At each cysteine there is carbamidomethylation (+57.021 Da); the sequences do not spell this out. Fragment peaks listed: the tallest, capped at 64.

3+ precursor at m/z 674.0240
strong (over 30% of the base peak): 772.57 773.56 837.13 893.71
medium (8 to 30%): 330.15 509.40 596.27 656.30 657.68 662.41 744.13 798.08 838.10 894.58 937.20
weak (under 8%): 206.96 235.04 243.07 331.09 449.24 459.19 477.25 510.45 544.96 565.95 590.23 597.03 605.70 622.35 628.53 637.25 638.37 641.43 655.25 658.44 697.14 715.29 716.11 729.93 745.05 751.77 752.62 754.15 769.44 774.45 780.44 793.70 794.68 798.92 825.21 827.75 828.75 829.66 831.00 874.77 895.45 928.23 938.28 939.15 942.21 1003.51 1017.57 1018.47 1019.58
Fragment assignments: {"235.04": "b2", "330.15": "b3-H2O", "459.19": "b4-H2O", "477.25": "b4", "509.40": "y8++ or y14-H2O+++", "565.95": "y9++", "596.27": "y16+++", "622.35": "y10++", "657.68": "y11++", "744.13": "y13++", "772.57": "y14++", "837.13": "y15++", "893.71": "y16++", "937.20": "y17++", "1003.51": "b10", "1017.57": "y8"}
Peptide: FSLEGGDALIPMLKEMIR (prob. 0.99)
Calculated mass: 2019.0533 Da | Precursor mass error: -1.6 ppm | Matched intensity: 56% | Bond coverage: 9 of 17 | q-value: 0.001 | Order not fixed by the main ion series: G6-D7, P11-R18

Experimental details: Protease for the digest: trypsin. Fragmentation was carried out by CID, with LTQ Orbitrap Elite as the instrument. Fragment masses are of low resolution, good to about 0.5 m/z.